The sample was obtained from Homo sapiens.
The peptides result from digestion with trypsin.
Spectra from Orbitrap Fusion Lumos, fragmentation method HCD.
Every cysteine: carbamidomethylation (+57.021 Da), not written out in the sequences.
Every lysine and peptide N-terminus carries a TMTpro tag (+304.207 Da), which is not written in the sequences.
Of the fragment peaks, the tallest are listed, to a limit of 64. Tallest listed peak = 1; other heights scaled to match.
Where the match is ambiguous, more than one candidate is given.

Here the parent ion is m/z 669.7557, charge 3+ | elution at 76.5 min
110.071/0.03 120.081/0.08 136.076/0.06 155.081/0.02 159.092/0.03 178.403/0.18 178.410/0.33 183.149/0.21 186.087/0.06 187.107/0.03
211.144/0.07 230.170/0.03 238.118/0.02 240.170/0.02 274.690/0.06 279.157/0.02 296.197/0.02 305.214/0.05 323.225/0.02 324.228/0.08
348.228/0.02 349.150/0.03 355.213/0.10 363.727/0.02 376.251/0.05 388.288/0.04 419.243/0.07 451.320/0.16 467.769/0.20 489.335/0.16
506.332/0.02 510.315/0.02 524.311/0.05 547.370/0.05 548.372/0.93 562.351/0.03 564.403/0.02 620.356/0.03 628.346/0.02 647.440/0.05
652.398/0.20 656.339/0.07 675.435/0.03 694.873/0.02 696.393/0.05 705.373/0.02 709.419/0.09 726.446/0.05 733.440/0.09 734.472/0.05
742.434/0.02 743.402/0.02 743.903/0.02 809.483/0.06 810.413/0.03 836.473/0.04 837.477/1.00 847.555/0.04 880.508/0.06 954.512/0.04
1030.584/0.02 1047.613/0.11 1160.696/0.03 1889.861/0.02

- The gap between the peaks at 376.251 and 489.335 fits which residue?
  Measured gap 113.084 versus residue mass 113.084: a match to leucine or isoleucine (L/I).

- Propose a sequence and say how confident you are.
  - ALYGQPLLLSVPK 0.99

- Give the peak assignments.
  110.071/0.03 [?] 120.081/0.08 [?] 136.076/0.06 [Imm-Y] 155.081/0.02 [?] 159.092/0.03 [?] 178.403/0.18 [?] 178.410/0.33 [?] 183.149/0.21 [PL-CO internal] 186.087/0.06 [GQ internal] 187.107/0.03 [SV internal]
211.144/0.07 [PL internal] 230.170/0.03 [?] 238.118/0.02 [?] 240.170/0.02 [?] 274.690/0.06 [y2 2+] 279.157/0.02 [?] 296.197/0.02 [?] 305.214/0.05 [cleaved tag] 323.225/0.02 [?] 324.228/0.08 [PLL internal]
348.228/0.02 [?] 349.150/0.03 [YGQ internal] 355.213/0.10 [?] 363.727/0.02 [?] 376.251/0.05 [b1] 388.288/0.04 [?] 419.243/0.07 [?] 451.320/0.16 [y1] 467.769/0.20 [?] 489.335/0.16 [b2]
506.332/0.02 [?] 510.315/0.02 [?] 524.311/0.05 [?] 547.370/0.05 [?] 548.372/0.93 [y2] 562.351/0.03 [?] 564.403/0.02 [?] 620.356/0.03 [?] 628.346/0.02 [?] 647.440/0.05 [y3]
652.398/0.20 [b3] 656.339/0.07 [?] 675.435/0.03 [?] 694.873/0.02 [?] 696.393/0.05 [?] 705.373/0.02 [?] 709.419/0.09 [b4] 726.446/0.05 [?] 733.440/0.09 [?] 734.472/0.05 [y4]
742.434/0.02 [?] 743.402/0.02 [?] 743.903/0.02 [?] 809.483/0.06 [a5] 810.413/0.03 [?] 836.473/0.04 [?] 837.477/1.00 [b5] 847.555/0.04 [y5] 880.508/0.06 [?] 954.512/0.04 [?]
1030.584/0.02 [b7-NH3] 1047.613/0.11 [b7] 1160.696/0.03 [b8] 1889.861/0.02 [?]

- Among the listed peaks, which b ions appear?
  b1, b2, b3, b4, b5, b7 and b8.

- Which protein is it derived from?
  Ubiquitin carboxyl-terminal hydrolase 4 (USP4, Q13107), residues 599 to 611.

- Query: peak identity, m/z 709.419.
  mz=709.419; ion=b4; description=the first 4 residues (ALYG), charge 1+

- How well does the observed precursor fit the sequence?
  Using the theoretical m/z of 669.7548, one obtains an error of +1.4 ppm.